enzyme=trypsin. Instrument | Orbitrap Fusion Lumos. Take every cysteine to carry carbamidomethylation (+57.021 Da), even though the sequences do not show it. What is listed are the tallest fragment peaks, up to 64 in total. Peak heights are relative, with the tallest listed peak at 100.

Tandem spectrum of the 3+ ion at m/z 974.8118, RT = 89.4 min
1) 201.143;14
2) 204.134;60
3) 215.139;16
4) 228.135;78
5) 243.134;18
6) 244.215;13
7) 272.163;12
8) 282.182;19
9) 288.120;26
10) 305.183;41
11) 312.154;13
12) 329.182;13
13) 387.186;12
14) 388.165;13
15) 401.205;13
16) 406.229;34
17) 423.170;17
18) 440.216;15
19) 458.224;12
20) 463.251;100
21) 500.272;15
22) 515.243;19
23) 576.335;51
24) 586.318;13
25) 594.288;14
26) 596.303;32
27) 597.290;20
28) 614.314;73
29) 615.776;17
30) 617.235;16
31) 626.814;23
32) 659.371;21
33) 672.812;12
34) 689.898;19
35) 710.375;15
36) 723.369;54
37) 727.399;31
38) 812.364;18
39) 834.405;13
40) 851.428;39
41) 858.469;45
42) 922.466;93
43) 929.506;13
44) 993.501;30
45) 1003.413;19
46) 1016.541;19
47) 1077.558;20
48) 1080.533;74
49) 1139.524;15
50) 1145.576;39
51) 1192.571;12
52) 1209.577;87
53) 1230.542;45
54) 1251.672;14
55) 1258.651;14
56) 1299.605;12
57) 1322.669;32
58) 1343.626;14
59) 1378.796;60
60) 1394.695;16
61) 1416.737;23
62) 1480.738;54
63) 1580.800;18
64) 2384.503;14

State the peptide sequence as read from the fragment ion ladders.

A precursor at m/z 974.8118 with charge 3+ means a neutral mass of 2921.414 Da.

Starting from water plus a proton (19.018), the y series reads from the C-terminus:
y2 204.134: +185.116 = a gap consistent with G + K
y3 305.183: +101.049 = T
y4 406.229: +101.046 = T
y5 463.251: +57.022 = G
y6 576.335: +113.084 = L/I
y7 723.369: +147.034 = M(+15.99)
y8 851.428: +128.059 = Q
y9 922.466: +71.038 = A
y10 993.501: +71.035 = A
y11 1080.533: +87.032 = S
y12 1209.577: +129.044 = E
y13 1322.669: +113.092 = L/I
y15 1480.738: +158.069 = a gap consistent with A + S, or G + T
MH+ minus the last y ion: 1441.68 = a stretch that the mass alone does not identify

b ladder (N-terminus first), start = proton (1.007):
b2 228.135: +227.128 = a gap consistent with A + R, or L/I + N, or Q + V
b3 329.182: +101.047 = T
b4 458.224: +129.042 = E
b5 515.243: +57.019 = G
b6 614.314: +99.071 = V
b7 727.399: +113.085 = L/I
b? 1230.542: +503.143 = a stretch that the mass alone does not identify
b? 1343.626: +113.084 = L/I

Between the cleavages of b 1343.626 and y 1480.738, by the precursor mass: 99.06 = V

From these steps alone: <227.128>TEGVL<503.143>LV<158.069>LESAAQM(ox)LGTT<185.116>. L stands for leucine or isoleucine, which have the same mass.

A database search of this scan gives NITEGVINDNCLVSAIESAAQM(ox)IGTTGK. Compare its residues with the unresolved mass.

227.128: NI, 227.127 by calculation
503.143: NDNC(cam), 503.143 by calculation
158.069: SA, 158.069 by calculation
185.116: GK, 185.116 by calculation
Total: 2921.411 Da calculated, 2921.414 Da from the precursor.

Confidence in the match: 0.99
Fragment assignments: y2 (204.134) | int IT (215.139) | b2 (228.135) | int IE (243.134) | int SAI (272.163) | int TEG (288.120) | y3 (305.183) | b3-NH3 (312.154) | b3 (329.182) | int TEGV (387.186) | int NCL (388.165) | int ITEG (401.205) | y4 (406.229) | b4-H2O (440.216) | b4 (458.224) | y5 (463.251) | b5 (515.243) | y6 (576.335) | a6 (586.318) | b6-H2O (596.303) | b6-NH3 (597.290) | b6 (614.314) | y7-CH4SO (659.371) | b7-NH3 (710.375) | y7 (723.369) | b7 (727.399) | y8-NH3 (834.405) | y8 (851.428) | y9-CH4SO (858.469) | y9 (922.466) | y10-CH4SO (929.506) | y10 (993.501) | y11-CH4SO (1016.541) | y11 (1080.533) | y12-CH4SO (1145.576) | y12 (1209.577) | b11 (1230.542) | y13 (1322.669) | b12 (1343.626) | y15-CH4SO (1416.737) | y15 (1480.738)